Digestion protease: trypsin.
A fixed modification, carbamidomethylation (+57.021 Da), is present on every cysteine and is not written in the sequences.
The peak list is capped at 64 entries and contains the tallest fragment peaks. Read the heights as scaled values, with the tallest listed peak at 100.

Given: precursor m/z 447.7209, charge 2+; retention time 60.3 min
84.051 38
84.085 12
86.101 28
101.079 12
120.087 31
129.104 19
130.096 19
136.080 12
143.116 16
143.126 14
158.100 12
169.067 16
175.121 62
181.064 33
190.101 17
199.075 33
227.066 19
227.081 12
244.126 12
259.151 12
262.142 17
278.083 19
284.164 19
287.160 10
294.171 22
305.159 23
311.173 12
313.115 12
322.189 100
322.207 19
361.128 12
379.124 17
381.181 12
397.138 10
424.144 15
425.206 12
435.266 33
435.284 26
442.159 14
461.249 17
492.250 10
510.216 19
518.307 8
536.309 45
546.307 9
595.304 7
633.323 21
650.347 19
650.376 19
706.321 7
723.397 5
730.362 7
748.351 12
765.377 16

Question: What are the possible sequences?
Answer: EDNTLFR
Est. probability: 0.98
Not ruled out: none found

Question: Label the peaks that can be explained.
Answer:
ion	m/z
y1	175.121
b2-H2O	227.066
y2-NH3	305.159
y2	322.189
y3	435.266
b4-H2O	442.159
y4-H2O	518.307
y4	536.309
y5-NH3	633.323
y5	650.347
y6-NH3	748.351
y6	765.377

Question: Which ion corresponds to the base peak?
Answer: m/z 322.189, ion y2, the last 2 residues (FR), charge 1+.

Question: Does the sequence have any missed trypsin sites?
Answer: No.